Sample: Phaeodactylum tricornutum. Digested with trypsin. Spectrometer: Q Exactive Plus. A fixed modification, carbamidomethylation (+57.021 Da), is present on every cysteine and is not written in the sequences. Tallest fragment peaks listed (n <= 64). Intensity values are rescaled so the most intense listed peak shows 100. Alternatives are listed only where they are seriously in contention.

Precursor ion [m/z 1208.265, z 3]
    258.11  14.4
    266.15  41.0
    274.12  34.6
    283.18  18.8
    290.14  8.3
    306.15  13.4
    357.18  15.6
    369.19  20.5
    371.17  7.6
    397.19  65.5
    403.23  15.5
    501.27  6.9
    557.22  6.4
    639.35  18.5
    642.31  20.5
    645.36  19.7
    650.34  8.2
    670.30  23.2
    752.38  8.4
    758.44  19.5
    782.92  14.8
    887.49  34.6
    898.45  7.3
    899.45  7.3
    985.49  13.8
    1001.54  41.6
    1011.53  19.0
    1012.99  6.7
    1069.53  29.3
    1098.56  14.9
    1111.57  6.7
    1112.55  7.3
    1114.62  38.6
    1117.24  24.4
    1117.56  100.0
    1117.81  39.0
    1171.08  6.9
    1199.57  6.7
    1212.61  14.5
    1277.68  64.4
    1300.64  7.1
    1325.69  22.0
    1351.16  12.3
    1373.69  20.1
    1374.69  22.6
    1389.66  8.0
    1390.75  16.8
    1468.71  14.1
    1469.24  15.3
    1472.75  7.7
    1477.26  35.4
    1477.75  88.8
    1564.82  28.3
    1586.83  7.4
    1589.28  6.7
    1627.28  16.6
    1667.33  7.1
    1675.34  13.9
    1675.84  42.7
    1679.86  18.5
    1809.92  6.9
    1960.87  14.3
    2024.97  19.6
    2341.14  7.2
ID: CLPPAMPGVTFLSGGISEEDSSIYLNEINKIDR, probability 0.99
Chemical formula: C158H252N40O53S2; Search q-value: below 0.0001; Protein: Fructose-bisphosphate aldolase (PTTT1_LOCUS32961, A0A8J9TRB0); Species: Phaeodactylum tricornutum; Neutral mass: 3621.773 Da; Stretches of unproven order: C1-L2, P4-M6, P7-G15, S17-E19, N29-K30, D32-R33
Identified fragments:
    258.11  14.4 none
    266.15  41.0 internal PPA
    274.12  34.6 b2
    283.18  18.8 none
    290.14  8.3 y2
    306.15  13.4 none
    357.18  15.6 internal LNE
    369.19  20.5 none
    371.17  7.6 b3
    397.19  65.5 internal PPAM
    403.23  15.5 y3
    501.27  6.9 y8++
    557.22  6.4 none
    639.35  18.5 y10++
    642.31  20.5 a6
    645.36  19.7 y5
    650.34  8.2 none
    670.30  23.2 b6
    752.38  8.4 none
    758.44  19.5 y6
    782.92  14.8 y13++
    887.49  34.6 y7
    898.45  7.3 none
    899.45  7.3 none
    985.49  13.8 none
    1001.54  41.6 y8
    1011.53  19.0 none
    1012.99  6.7 y17++
    1069.53  29.3 y18++
    1098.56  14.9 none
    1111.57  6.7 none
    1112.55  7.3 none
    1114.62  38.6 y9
    1117.24  24.4 none
    1117.56  100.0 y20-H2O++
    1117.81  39.0 none
    1171.08  6.9 none
    1199.57  6.7 none
    1212.61  14.5 none
    1277.68  64.4 y10
    1300.64  7.1 none
    1325.69  22.0 none
    1351.16  12.3 none
    1373.69  20.1 none
    1374.69  22.6 none
    1389.66  8.0 none
    1390.75  16.8 y11
    1468.71  14.1 y27-NH3++
    1469.24  15.3 none
    1472.75  7.7 none
    1477.26  35.4 y27++
    1477.75  88.8 y27++ iso1
    1564.82  28.3 y13
    1586.83  7.4 none
    1589.28  6.7 none
    1627.28  16.6 none
    1667.33  7.1 b31++
    1675.34  13.9 y31++
    1675.84  42.7 y31++ iso1
    1679.86  18.5 y14
    1809.92  6.9 none
    1960.87  14.3 none
    2024.97  19.6 y17
    2341.14  7.2 none